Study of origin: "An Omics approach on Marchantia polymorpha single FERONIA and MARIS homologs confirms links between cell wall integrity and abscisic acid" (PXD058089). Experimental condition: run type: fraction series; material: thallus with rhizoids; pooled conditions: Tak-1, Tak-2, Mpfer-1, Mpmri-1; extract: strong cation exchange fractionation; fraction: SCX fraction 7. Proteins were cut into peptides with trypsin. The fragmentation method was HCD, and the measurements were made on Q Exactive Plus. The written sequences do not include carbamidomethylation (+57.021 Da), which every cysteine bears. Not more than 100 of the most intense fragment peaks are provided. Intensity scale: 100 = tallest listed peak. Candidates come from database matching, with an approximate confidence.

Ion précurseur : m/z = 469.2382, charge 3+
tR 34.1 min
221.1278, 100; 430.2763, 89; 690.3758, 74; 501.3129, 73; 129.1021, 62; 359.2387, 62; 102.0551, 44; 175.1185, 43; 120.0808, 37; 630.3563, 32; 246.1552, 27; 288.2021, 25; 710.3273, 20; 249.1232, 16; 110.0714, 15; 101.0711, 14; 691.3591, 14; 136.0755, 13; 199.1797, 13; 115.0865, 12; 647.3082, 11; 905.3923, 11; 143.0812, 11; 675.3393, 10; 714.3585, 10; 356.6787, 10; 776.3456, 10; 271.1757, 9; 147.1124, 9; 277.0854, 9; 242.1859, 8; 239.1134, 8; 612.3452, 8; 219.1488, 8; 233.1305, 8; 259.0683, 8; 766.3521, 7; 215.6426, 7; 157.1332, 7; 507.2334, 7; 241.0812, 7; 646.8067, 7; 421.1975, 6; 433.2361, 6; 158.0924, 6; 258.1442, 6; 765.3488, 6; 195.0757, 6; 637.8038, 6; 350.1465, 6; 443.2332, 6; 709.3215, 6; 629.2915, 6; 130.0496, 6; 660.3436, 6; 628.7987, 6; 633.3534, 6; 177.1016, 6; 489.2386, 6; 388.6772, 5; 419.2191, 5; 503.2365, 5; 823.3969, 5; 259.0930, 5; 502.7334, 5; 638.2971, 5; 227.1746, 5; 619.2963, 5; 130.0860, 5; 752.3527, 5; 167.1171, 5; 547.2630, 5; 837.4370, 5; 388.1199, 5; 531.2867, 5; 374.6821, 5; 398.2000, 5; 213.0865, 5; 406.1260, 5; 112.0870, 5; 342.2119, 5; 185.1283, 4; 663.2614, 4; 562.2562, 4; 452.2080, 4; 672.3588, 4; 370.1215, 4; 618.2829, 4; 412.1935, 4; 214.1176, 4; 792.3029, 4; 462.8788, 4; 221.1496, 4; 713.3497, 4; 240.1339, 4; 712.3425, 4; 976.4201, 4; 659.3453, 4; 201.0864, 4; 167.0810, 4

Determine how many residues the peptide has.
Length: 12 residues.

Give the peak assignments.
y1 +R 175.1185
y2 +L 288.2021
y3 +A 359.2387
y4 +A 430.2763
y4^2 215.6426
y5 +A 501.3129
y6 +E 630.3563
y11^2 646.8067
b2 +LK 242.1859
b5 +EM(+15.99)E 647.3082
b6 +E 776.3456
b6^2 388.6772
b7 +E 905.3923
b8 +A 976.4201
y1-NH3 158.0924
y2-NH3 271.1757
y3-NH3 342.2119
y6-H2O 612.3452
y11-H2O^2 637.8038
y11-NH3^2 638.2971
b5-H2O 629.2915
internal-AAA 214.1176
internal-EM(+15.99)E 406.1260
imm E 102.0551
imm R-NH3 112.0870

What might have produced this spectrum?
#1 LKEM(+15.99)EEEAAALR, almost certain

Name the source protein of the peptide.
RRM domain-containing protein (AXG93_2167s1110, A0A176W5I1), residues 55 to 66.